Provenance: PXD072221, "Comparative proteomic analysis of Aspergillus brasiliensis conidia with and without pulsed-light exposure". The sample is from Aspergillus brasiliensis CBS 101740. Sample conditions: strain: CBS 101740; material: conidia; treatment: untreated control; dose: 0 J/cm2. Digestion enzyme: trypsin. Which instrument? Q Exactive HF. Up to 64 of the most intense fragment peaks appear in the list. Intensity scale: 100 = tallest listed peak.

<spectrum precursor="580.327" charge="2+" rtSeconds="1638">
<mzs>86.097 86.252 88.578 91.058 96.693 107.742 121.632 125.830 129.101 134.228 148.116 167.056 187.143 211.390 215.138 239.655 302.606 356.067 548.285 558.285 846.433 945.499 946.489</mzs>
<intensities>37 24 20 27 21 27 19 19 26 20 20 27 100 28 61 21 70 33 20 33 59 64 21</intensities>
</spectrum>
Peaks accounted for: 548.285 y5, 846.433 y8 +GLQ, 945.499 y9 +V, 215.138 b2 +TI, 187.143 a2, 86.097 imm(L/I)
Candidate sequences:
  TIVGLQTQGSR (confidence 90%)
Molecular formula: C48H86N16O17
Calculated mass: 1158.6357 Da
Matched intensity: 43%
From protein: Pre-mRNA-splicing factor RSE1 (ASPBRDRAFT_205603, A0A1L9UNL8)
Protein positions: 981-991
Organism: Aspergillus brasiliensis
Precursor neutral mass: 1158.639 Da
Stretches of unproven order: T1-I2, G4-Q6, T7-R11